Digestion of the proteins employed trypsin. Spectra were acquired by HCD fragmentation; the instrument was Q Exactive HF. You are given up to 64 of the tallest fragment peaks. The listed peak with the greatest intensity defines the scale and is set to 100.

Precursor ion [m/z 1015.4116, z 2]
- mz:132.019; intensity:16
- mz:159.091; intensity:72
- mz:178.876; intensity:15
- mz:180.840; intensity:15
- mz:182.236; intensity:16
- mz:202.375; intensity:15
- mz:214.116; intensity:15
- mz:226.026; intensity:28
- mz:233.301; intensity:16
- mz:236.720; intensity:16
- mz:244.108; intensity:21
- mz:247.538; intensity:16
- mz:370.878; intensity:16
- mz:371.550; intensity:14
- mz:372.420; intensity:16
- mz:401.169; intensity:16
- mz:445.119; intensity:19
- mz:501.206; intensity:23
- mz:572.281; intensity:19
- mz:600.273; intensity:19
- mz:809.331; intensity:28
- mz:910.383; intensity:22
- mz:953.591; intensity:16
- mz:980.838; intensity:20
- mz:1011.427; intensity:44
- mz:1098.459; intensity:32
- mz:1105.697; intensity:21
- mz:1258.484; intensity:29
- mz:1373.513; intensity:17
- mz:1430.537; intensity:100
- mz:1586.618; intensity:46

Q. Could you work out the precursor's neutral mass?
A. 2028.809 Da = 2 × (m/z − 1.00728).

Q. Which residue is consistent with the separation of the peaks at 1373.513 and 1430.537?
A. Gap 57.024: glycine (G), residue mass 57.021.

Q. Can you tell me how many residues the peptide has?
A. A total of 19 residues.

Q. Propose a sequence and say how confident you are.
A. {"GAEWGVGDC(cam)STTGMTDEEK": "very high, 99%"}

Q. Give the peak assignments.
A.
mz,ion
809.331,y7
910.383,y8
1011.427,y9
1098.459,y10
1258.484,y11
1373.513,y12
1430.537,y13
1586.618,y15
501.206,b5
600.273,b6
572.281,a6
214.116,int(GVG)
244.108,int(WG)
159.091,imm W

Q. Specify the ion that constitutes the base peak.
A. m/z 1430.537 = y13; the last 13 residues (GDCSTTGMTDEEK), charge 1+.

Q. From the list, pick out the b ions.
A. b5 and b6.